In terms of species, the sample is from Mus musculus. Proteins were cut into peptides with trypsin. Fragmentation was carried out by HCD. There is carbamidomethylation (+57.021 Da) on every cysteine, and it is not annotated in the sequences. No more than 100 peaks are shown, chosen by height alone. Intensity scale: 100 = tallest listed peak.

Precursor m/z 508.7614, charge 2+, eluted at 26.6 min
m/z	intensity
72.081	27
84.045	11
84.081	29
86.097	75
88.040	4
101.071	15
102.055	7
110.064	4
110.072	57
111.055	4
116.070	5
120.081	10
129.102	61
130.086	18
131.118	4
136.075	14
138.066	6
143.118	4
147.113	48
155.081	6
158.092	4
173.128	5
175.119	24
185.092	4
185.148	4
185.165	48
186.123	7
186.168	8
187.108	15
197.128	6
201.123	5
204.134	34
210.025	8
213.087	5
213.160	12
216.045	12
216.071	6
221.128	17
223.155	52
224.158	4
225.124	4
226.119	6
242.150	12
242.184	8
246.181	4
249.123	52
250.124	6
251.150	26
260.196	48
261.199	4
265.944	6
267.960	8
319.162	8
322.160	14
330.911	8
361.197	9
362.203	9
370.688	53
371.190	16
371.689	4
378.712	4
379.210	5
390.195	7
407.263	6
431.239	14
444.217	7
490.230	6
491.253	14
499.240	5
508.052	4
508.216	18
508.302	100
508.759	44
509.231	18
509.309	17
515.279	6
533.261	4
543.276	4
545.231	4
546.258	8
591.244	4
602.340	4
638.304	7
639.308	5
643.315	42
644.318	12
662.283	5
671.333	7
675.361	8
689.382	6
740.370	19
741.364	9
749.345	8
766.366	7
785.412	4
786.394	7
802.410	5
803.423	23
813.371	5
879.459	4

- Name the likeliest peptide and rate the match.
  1. HIQFTADGK (almost certain, 99%)

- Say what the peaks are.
  86.097 is imm. L/I, 129.102 is y1-H2O, 110.072 is imm. H, 223.155 is a2, 147.113 is y1, 508.759 is precursor++, 204.134 is y2, 84.081 is imm. K-NH3, 251.150 is b2, 130.086 is y1-NH3, 187.108 is y2-NH3, 101.071 is imm. Q, 491.253 is y5, 84.045 is imm. Q-NH3, 120.081 is imm. F, 361.197 is b3-H2O, 749.345 is y7-NH3, 319.162 is y3, 766.366 is y7, 638.304 is y6, 186.123 is y2-H2O, 390.195 is y4, 379.210 is b3, 639.308 is y6 isotope, 879.459 is y8, 88.040 is imm. D, 224.158 is a2 isotope

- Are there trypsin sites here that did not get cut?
  No, none.

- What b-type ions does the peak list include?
  b2 and b3.

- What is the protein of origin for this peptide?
  Apoptotic protease-activating factor 1 (Apaf1, O88879), residues 1008 to 1016.

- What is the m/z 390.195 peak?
  mz=390.195; ion=y4; description=the last 4 residues (ADGK), charge 1+